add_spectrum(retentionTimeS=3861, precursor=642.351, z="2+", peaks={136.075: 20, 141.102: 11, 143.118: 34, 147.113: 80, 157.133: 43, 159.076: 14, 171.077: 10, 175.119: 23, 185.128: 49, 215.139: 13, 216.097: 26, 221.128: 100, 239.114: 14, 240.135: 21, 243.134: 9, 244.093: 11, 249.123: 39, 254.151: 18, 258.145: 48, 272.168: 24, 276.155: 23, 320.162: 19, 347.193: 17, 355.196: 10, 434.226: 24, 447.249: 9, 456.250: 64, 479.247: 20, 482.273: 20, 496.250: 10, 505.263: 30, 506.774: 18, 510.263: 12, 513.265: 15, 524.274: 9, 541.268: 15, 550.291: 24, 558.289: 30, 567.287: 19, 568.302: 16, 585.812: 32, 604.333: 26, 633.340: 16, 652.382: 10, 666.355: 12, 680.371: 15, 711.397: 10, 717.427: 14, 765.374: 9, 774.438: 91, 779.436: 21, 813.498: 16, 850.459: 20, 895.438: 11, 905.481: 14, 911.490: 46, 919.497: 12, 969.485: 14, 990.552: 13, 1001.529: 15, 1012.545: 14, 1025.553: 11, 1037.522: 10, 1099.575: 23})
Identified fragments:
ion	m/z
y1	147.113
a2	157.133
internal AS	159.076
b2	185.128
internal TH	239.114
b3-18	254.151
y2-18	258.145
y2	276.155
y3	347.193
b4-18	355.196
y4	434.226
y9-18^2	447.249
y9^2	456.250
a5	482.273
y5	505.263
y10^2	506.774
b5	510.263
y11^2	550.291
b6	567.287
y12^2	585.812
y6	604.333
precursor-18^2	633.340
a7	652.382
b7	680.371
y8	774.438
b8	779.436
y9	911.490
b10-18	919.497
b11-18	990.552
y10	1012.545
y11	1099.575
Sequences that fit: {"IASTHGLVASAEK": 0.99}
Theoretical neutral mass: 1282.6881 Da
Explained intensity: 58%
Backbone bonds with an ion: 12 of 12
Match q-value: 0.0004

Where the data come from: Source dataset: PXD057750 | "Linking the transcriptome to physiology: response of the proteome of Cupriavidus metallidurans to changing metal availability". The analysed material came from Cupriavidus metallidurans CH34. The sample: medium: Tris-buffered mineral salt medium with sodium gluconate. The enzyme used for digestion was trypsin. The peptide ions were fragmented by HCD; the mass spectrometer was Orbitrap Exploris 480.